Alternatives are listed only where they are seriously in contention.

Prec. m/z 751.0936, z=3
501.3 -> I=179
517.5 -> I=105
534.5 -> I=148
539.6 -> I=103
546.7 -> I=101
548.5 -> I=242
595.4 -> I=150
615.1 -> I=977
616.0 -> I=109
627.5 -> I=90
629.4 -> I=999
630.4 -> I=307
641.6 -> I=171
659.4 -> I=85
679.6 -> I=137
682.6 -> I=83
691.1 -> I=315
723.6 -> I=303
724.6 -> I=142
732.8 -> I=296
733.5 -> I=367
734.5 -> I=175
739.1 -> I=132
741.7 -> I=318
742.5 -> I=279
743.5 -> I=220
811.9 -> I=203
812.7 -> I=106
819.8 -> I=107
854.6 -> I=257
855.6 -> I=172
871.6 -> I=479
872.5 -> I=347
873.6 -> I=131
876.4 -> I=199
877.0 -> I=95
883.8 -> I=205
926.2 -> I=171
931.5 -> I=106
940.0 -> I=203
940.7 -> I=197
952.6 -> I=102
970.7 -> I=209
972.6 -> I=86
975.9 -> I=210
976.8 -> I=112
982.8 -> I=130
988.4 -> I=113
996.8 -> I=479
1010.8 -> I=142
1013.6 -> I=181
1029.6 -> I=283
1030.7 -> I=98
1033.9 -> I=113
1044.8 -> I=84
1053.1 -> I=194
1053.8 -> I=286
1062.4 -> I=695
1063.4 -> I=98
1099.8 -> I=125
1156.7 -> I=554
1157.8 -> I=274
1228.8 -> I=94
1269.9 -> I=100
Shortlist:
1. KGDTVKPGQAIGEVQEQLLIK [99%]
Precursor error: +0.3 ppm
Bond coverage: 12 of 20
Order taken from the database: D3-V5, P7-A10, E16-Q17, I20-K21
Annotated peaks:
629.4  b6+
1062.4  y20++
1156.7  y10+
871.6  y7+
996.8  b19++
691.1  b14++
630.4  b6+ iso1
1157.8  y10+ iso1
854.6  y7-NH3+
548.5  b11++
743.5  y6+
970.7  y8+
883.8  b17++
811.9  y15++
876.4  y16++
501.3  b5+
855.6  y7-NH3+ iso1
641.6  b13++
1099.8  y9+
1033.9  y19++
1269.9  y11+

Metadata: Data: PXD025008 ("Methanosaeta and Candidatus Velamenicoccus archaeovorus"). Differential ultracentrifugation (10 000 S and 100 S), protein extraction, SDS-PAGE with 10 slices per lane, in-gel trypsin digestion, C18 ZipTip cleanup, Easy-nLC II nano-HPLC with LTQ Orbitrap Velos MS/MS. Experimental condition: run type: fraction series; organism: Methanosaeta and Candidatus Velamenicoccus archaeovorus (enrichment culture); material: cells; medium: methanogenic medium with limonene as carbon source; fraction: gel slice 10. Digestion: trypsin. How were the spectra acquired? On LTQ Orbitrap Velos, using CID. MS2 resolution: low (0.5 m/z tolerance).